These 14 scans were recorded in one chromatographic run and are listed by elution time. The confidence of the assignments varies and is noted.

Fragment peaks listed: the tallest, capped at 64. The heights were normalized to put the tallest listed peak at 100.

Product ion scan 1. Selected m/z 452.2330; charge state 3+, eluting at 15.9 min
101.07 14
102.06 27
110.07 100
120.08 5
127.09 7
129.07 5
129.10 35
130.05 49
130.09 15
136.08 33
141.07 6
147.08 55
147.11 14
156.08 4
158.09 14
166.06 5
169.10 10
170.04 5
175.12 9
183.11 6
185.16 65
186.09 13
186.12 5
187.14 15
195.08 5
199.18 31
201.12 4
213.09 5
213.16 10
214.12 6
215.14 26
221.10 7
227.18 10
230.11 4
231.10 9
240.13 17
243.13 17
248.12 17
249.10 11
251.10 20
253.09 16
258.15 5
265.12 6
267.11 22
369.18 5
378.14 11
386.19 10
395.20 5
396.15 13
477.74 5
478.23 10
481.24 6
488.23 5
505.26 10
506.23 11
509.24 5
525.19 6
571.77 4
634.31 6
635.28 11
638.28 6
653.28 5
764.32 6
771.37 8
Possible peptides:
#1 VLLEEHEKETQ (high)
Assignments: 101.07: immonium Q, 102.06: immonium E, 110.07: immonium H, 129.07: y1-H2O, 130.05: y1-NH3, 147.08: y1, 185.16: a2, 199.18: int. LL-CO, 213.16: b2, 215.14: int. LE-CO, 227.18: int. LL, 230.11: y2-H2O, 231.10: y2-NH3, 240.13: int. EK-H2O, 243.13: int. LE, 248.12: y2, 249.10: int. EH-H2O, 258.15: int. EK, 267.11: int. EH, 378.14: int. EEH-H2O, 386.19: y6^2, 395.20: int. HEK, 396.15: int. EEH, 488.23: y4-NH3, 505.26: y4, 506.23: y8-H2O^2, 509.24: int. LEEH, 525.19: int. EEHE, 571.77: y9^2, 634.31: y5, 771.37: y6

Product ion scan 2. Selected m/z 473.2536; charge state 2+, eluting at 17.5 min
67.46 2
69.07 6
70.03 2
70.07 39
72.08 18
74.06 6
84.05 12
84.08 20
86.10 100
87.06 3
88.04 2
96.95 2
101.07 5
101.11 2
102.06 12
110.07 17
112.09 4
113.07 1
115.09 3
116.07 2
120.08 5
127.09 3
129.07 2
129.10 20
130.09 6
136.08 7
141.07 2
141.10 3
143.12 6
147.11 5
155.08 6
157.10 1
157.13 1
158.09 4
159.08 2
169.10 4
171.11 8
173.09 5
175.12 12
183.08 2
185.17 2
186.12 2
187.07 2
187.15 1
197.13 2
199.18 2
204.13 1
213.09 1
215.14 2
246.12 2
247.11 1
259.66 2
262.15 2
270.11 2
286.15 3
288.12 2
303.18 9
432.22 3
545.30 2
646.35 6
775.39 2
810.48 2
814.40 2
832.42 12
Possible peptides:
#1 IGETLEQR (high)
Assignments: 74.06: immonium T, 84.05: immonium E-H2O, 86.10: immonium L/I, 101.07: immonium Q, 102.06: immonium E, 112.09: immonium R-NH3, 143.12: a2, 158.09: y1-NH3, 171.11: b2, 175.12: y1, 270.11: int. GET-H2O, 286.15: y2-NH3, 288.12: int. GET, 303.18: y2, 432.22: y3, 545.30: y4, 646.35: y5, 775.39: y6, 814.40: y7-H2O, 832.42: y7

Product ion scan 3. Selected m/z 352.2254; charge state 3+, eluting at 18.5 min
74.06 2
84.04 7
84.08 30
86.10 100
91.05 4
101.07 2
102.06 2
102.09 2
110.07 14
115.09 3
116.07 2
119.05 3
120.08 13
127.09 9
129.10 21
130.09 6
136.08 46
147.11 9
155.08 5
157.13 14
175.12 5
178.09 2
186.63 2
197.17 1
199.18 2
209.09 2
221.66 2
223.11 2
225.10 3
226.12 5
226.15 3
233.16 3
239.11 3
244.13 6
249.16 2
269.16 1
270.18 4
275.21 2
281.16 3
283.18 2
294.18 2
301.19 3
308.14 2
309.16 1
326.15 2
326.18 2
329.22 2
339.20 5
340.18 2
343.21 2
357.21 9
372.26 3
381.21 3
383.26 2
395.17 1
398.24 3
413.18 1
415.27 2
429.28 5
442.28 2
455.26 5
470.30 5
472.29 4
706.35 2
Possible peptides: unknown

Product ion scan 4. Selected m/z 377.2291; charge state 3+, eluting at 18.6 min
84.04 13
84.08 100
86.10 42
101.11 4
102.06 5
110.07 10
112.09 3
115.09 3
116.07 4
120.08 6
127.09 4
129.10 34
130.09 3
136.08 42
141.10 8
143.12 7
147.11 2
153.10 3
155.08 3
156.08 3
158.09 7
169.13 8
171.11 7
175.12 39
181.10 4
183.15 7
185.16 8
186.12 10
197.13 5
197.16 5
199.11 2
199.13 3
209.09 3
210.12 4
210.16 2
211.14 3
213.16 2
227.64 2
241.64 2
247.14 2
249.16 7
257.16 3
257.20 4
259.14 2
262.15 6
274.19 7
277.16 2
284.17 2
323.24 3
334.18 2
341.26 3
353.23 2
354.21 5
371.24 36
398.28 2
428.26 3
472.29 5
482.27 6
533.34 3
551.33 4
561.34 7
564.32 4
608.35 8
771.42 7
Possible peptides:
#1 KVLYGPTPVR (high)
Assignments: 84.08: immonium K-NH3, 86.10: immonium L/I, 101.11: a1, 112.09: immonium R-NH3, 127.09: int. GP-CO, 136.08: immonium Y, 155.08: int. GP, 158.09: y1-NH3, 169.13: int. PV-CO, 171.11: int. PT-CO, 175.12: y1, 181.10: int. PT-H2O, 185.16: int. VL-CO, 186.12: y3^2, 197.13: int. PV, 199.11: int. PT, 210.16: b2-H2O, 211.14: b2-NH3, 213.16: int. VL, 227.64: y4-H2O^2, 249.16: int. LY-CO, 257.16: y2-NH3, 274.19: y2, 277.16: int. LY, 323.24: b3-H2O, 334.18: int. LYG, 341.26: b3, 353.23: y3-H2O, 354.21: y3-NH3, 371.24: y3, 472.29: y4, 533.34: a5, 551.33: y5-H2O, 561.34: b5, 608.35: y6-H2O, 771.42: y7-H2O

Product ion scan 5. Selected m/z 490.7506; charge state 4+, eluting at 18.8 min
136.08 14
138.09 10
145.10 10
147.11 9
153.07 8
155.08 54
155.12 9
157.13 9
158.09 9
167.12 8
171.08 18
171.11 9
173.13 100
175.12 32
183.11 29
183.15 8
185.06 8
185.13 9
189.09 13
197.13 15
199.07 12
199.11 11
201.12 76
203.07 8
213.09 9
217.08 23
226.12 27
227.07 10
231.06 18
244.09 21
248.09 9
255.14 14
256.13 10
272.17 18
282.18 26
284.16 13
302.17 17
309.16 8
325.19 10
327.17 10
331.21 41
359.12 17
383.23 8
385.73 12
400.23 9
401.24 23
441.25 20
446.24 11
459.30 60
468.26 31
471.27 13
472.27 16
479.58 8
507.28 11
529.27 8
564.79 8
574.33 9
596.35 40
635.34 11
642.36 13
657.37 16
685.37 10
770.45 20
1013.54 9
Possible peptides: unassigned

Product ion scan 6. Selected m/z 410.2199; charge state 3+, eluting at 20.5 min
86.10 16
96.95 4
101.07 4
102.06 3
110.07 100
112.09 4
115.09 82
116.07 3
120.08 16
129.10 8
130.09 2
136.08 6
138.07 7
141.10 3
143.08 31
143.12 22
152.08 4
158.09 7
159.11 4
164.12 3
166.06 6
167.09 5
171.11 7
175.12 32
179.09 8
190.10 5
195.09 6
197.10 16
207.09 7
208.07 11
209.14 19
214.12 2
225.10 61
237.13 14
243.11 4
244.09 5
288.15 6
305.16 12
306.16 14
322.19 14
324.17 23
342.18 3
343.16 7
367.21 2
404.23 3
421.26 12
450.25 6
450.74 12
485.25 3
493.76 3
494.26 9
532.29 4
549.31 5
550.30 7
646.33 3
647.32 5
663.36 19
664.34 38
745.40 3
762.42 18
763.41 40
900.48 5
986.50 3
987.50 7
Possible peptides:
#1 AAVSHVN[Deamidated]QVFR (low)
#2 AAVSHVNQ[Deamidated]VFR (very low)
Assignments, taking the likeliest candidate: 101.07: immonium Q, 110.07: immonium H, 112.09: immonium R-NH3, 115.09: a2, 120.08: immonium F, 143.08: b2, 143.12: int. AV-CO, 158.09: y1-NH3, 171.11: int. AV, 175.12: y1, 197.10: int. SH-CO, 207.09: int. SH-H2O, 209.14: int. HV-CO, 225.10: int. SH, 237.13: int. HV, 244.09: int. N[Deamidated]Q, 305.16: y2-NH3, 322.19: y2, 324.17: y5-NH3^2, 343.16: int. VN[Deamidated]Q, 404.23: y3-NH3, 421.26: y3, 450.74: y7^2, 485.25: y8-H2O^2, 494.26: y8^2, 532.29: y4-NH3, 549.31: y4, 647.32: y5-NH3, 664.34: y5, 763.41: y6, 900.48: y7, 987.50: y8

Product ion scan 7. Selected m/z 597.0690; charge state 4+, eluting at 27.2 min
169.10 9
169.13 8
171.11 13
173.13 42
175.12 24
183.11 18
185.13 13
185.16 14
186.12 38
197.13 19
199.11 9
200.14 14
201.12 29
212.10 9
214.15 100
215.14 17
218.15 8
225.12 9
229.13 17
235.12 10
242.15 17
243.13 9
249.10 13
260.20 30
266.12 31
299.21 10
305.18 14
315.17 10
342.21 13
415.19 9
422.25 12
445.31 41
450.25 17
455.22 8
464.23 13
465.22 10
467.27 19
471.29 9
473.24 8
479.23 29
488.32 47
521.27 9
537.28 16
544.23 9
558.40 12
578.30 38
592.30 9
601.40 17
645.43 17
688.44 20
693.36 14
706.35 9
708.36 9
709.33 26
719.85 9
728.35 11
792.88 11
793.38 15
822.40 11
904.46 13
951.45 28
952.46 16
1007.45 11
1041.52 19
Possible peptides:
#1 LAQHQPTQHPTSEELSIGK[Carbamyl]IK (fairly high)
Assignments: 185.13: b2, 260.20: y2, 342.21: int. IGK[Carbamyl], 415.19: int. PTSE, 422.25: a4, 450.25: b4, 464.23: int. HQPT, 465.22: int. AQHQ, 471.29: y4-NH3, 488.32: y4, 521.27: b9^2, 544.23: int. PTSEE, 578.30: b5, 601.40: y5, 688.44: y6, 728.35: b13^2, 792.88: b14^2, 793.38: b14^2 iso1, 904.46: b8, 1041.52: b9

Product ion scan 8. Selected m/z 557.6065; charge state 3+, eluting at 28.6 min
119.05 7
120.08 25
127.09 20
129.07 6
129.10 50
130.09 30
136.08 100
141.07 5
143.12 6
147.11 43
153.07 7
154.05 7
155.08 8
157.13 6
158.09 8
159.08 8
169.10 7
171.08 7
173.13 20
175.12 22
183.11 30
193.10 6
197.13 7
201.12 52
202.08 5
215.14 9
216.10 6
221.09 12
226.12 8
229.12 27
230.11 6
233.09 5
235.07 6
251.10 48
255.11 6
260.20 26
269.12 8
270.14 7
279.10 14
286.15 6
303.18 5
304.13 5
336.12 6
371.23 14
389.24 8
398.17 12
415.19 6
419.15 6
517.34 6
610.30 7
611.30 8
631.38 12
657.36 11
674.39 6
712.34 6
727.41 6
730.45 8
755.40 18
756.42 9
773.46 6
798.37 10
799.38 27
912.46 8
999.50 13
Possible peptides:
#1 IDYGTNSM[Oxidation]VNK[Carbamyl]EIK (very low)
Assignments: 129.10: y1-H2O, 130.09: y1-NH3, 136.08: immonium Y, 147.11: y1, 201.12: a2, 229.12: b2, 260.20: y2, 336.12: int. DYG, 371.23: y3-H2O, 389.24: y3, 415.19: int. NK[Carbamyl]E, 657.36: y5-NH3, 674.39: y5, 756.42: y6-NH3, 773.46: y6

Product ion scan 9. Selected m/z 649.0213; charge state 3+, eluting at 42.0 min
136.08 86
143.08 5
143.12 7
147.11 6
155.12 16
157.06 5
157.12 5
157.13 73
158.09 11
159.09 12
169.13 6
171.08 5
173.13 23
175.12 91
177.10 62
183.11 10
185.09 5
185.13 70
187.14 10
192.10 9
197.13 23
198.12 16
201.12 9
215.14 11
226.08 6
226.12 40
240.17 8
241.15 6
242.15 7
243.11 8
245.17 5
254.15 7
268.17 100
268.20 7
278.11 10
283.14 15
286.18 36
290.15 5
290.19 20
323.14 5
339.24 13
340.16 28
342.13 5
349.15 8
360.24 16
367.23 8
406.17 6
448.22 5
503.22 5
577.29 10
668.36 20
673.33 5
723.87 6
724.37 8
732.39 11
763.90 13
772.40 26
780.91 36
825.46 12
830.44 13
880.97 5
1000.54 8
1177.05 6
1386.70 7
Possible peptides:
#1 ALTVPQNYAVAAK[Methyl]SLNDR (very low)
#2 ALTVPQNYAVAAKSLND[Methyl]R (very low)
Assignments, taking the likeliest candidate: 136.08: immonium Y, 143.08: int. AA, 157.13: a2, 158.09: y1-NH3, 169.13: int. VP-CO, 173.13: int. TV-CO, 175.12: y1, 183.11: int. TV-H2O, 185.13: b2, 187.14: int. LT-CO, 197.13: int. VP, 198.12: int. PQ-CO, 201.12: int. TV, 215.14: int. LT, 226.12: int. PQ, 242.15: int. AVA, 243.11: int. QN, 268.17: b3-H2O, 278.11: int. NY, 286.18: b3, 290.15: y2, 340.16: int. PQN, 349.15: int. NYA, 367.23: b4-H2O, 406.17: int. QNY, 448.22: int. NYAV, 503.22: int. PQNY, 668.36: y12^2, 673.33: int. PQNYAV, 723.87: y13-NH3^2, 724.37: y13-NH3^2 iso1, 732.39: y13^2, 772.40: y14-NH3^2, 780.91: y14^2, 830.44: y15^2, 880.97: y16^2

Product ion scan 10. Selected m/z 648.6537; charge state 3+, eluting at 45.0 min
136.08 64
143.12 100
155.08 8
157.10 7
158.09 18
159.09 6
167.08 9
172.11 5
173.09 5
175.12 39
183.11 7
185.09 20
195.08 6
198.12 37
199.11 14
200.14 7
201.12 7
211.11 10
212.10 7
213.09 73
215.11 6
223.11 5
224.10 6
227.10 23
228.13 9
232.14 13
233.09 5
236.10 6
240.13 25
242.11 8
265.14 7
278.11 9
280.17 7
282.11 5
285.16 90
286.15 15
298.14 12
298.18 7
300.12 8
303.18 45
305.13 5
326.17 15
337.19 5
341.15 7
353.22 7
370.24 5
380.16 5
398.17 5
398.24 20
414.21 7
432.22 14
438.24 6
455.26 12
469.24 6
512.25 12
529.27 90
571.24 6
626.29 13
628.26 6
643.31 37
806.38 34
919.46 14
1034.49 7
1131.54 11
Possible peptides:
#1 [Carbamidomethyl]-LNIGPSSSPDIYNPEAGR (medium)
Assignments: 136.08: immonium Y, 143.12: a1, 155.08: int. GP, 157.10: int. PS-CO, 158.09: y1-NH3, 167.08: int. PS-H2O, 175.12: y1, 185.09: int. PS, 199.11: int. PE-CO, 200.14: int. NI-CO, 212.10: int. NP, 213.09: int. PD, 215.11: y2-NH3, 224.10: int. GPS-H2O, 227.10: int. PE, 228.13: int. NI, 232.14: y2, 242.11: int. GPS, 265.14: y5^2, 278.11: int. YN, 282.11: int. SPD-H2O, 285.16: b2, 286.15: y3-NH3, 298.14: int. PEA, 300.12: int. SPD, 303.18: y3, 326.17: int. PDI, 341.15: int. NPE, 370.24: a3, 398.24: b3, 414.21: y4-H2O, 432.22: y4, 438.24: b4-NH3, 455.26: b4, 512.25: y5-NH3, 529.27: y5, 571.24: int. PSSSPD, 626.29: y6-NH3, 643.31: y6, 806.38: y7, 919.46: y8, 1034.49: y9, 1131.54: y10

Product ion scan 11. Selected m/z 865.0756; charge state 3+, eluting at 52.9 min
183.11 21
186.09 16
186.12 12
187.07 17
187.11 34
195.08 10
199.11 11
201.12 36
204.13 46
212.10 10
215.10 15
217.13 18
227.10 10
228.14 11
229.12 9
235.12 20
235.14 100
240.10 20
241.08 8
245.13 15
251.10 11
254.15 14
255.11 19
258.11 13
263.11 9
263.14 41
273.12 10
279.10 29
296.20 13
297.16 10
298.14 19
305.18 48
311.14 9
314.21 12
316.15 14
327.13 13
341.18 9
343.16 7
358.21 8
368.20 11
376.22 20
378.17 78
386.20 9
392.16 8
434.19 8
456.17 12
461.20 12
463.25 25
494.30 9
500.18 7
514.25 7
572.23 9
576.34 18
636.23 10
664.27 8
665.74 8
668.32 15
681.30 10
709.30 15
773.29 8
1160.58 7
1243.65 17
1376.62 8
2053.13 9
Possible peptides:
#1 VYDVTPFM[Oxidation]EDHPGGDEVLLSATGK (medium)
#2 VYDVTPFMEDH[Oxidation]PGGDEVLLSATGK (very low)
Assignments, taking the likeliest candidate: 183.11: int. VT-H2O, 186.12: y2-H2O, 187.11: y2-NH3, 199.11: int. TP, 201.12: int. VT, 204.13: y2, 212.10: int. PGG, 215.10: int. DV, 235.12: int. HP, 235.14: a2, 245.13: b2-H2O, 251.10: int. YD-CO, 263.14: b2, 279.10: int. YD, 296.20: int. LLS-H2O, 298.14: int. DVT-H2O, 305.18: y3, 314.21: int. LLS, 316.15: int. DVT, 327.13: int. PGGD, 358.21: y4-H2O, 376.22: y4, 378.17: b3, 392.16: int. PFM[Oxidation], 456.17: int. PGGDE, 463.25: y5, 576.34: y6, 773.29: int. PFM[Oxidation]EDH, 1243.65: y13

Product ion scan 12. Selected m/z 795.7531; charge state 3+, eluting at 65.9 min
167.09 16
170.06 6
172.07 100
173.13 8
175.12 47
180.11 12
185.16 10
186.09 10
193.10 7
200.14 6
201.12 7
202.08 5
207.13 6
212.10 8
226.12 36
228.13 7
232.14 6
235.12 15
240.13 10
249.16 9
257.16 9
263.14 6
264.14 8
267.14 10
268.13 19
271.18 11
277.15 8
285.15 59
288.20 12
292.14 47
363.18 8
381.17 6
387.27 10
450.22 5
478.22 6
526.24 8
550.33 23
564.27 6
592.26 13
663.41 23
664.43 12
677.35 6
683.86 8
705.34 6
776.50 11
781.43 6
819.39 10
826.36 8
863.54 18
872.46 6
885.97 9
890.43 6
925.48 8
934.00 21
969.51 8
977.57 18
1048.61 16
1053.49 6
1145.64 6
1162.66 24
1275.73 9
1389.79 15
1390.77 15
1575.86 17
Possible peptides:
#1 NGIYAPH[Carbamidomethyl]WNINANSLLYVIR (medium)
Assignments: 172.07: b2, 173.13: int. SL-CO, 175.12: y1, 186.09: int. NA, 200.14: int. NI-CO, 201.12: int. SL, 202.08: int. NS, 228.13: int. NI, 249.16: int. IY-CO, 257.16: a3, 263.14: int. YV, 264.14: int. PH[Carbamidomethyl]-CO, 267.14: b3-H2O, 268.13: b3-NH3, 271.18: y2-NH3, 277.15: int. IY, 285.15: b3, 288.20: y2, 292.14: int. PH[Carbamidomethyl], 363.18: int. APH[Carbamidomethyl], 381.17: int. H[Carbamidomethyl]W, 387.27: y3, 478.22: int. PH[Carbamidomethyl]W, 526.24: int. YAPH[Carbamidomethyl], 550.33: y4, 663.41: y5, 705.34: int. PH[Carbamidomethyl]WNI, 776.50: y6, 819.39: int. PH[Carbamidomethyl]WNIN, 925.48: y15-NH3^2, 934.00: y15^2, 969.51: y16^2, 977.57: y8, 1048.61: y9, 1145.64: y10-NH3, 1162.66: y10, 1275.73: y11, 1389.79: y12, 1575.86: y13

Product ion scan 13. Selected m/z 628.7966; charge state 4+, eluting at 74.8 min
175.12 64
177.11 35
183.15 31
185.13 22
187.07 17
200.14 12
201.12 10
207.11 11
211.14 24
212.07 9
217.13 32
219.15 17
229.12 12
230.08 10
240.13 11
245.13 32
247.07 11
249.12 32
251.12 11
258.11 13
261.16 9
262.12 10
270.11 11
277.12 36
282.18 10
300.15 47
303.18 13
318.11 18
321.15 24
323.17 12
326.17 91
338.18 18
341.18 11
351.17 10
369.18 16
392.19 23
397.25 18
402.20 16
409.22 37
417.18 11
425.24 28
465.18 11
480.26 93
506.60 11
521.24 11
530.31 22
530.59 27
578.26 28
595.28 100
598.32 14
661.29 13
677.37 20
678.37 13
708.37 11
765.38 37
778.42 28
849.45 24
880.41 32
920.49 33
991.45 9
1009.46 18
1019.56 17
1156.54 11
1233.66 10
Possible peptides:
#1 IADMFPFFEGTVFEN[Deamidated]GIDAAYR with an M+1 precursor (fairly high)
Assignments: 175.12: y1, 185.13: b2, 258.11: int. DAA, 300.15: b3, 318.11: int. ADM, 321.15: y2-NH3, 338.18: y2, 392.19: y3-NH3, 409.22: y3, 465.18: int. ADMF, 480.26: y4, 521.24: int. PFFE, 578.26: b5, 595.28: y5, 708.37: y6, 765.38: y7, 880.41: y8, 991.45: y9-H2O, 1009.46: y9, 1156.54: y10

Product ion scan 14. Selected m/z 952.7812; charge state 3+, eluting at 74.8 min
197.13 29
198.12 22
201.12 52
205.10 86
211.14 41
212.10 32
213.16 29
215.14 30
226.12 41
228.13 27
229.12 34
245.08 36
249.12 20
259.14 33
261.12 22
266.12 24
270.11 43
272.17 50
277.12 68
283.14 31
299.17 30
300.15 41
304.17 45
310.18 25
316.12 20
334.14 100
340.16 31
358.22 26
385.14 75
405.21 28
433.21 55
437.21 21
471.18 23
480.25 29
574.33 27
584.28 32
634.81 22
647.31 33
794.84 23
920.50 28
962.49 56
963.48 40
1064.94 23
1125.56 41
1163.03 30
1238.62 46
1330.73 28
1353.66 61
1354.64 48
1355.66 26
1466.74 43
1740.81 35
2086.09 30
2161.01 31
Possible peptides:
#1 VGFEVPGDDEASWIDLYHQLFFDR with an M+1 precursor (fairly high)
Assignments: 304.17: b3, 405.21: a4, 433.21: b4, 437.21: y3, 584.28: y4, 962.49: y7, 1125.56: y8, 1238.62: y9, 1353.66: y10, 1466.74: y11

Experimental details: Digested with trypsin. Dissociation method: HCD.